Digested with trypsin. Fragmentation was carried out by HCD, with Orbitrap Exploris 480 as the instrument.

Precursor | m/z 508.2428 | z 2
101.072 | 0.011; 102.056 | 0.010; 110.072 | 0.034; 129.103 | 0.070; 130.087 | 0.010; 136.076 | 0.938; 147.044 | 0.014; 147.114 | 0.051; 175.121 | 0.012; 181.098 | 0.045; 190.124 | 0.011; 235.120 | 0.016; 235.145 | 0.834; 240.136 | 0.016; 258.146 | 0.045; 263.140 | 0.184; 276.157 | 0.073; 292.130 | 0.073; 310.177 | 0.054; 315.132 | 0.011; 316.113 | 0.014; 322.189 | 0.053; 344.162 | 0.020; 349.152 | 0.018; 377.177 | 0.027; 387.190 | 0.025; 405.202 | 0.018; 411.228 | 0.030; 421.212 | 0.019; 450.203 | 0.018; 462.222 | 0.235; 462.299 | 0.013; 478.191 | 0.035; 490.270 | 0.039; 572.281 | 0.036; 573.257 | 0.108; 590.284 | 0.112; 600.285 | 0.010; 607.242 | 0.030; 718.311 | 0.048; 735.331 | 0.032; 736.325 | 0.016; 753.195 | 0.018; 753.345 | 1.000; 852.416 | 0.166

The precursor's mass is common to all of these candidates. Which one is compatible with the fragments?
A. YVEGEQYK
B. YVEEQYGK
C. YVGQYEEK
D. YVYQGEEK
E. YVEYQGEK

D, peptide YVYQGEEK. Compare the matched b and y ions: 6 for A, 5 for B, 7 for C, 9 for D and 6 for E.

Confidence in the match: confident, 99%
Assignments: {"101.072": "imm Q", "102.056": "imm E", "129.103": "y1-H2O", "130.087": "y1-NH3", "136.076": "imm Y", "147.114": "y1", "235.145": "a2", "258.146": "y2-H2O", "263.140": "b2", "276.157": "y2", "292.130": "int. YQ", "315.132": "int. QGE", "349.152": "int. YQG", "377.177": "y6++", "387.190": "y3-H2O", "405.202": "y3", "462.222": "y4", "573.257": "y5-NH3", "590.284": "y5", "735.331": "y6-H2O", "736.325": "y6-NH3", "753.345": "y6", "852.416": "y7"}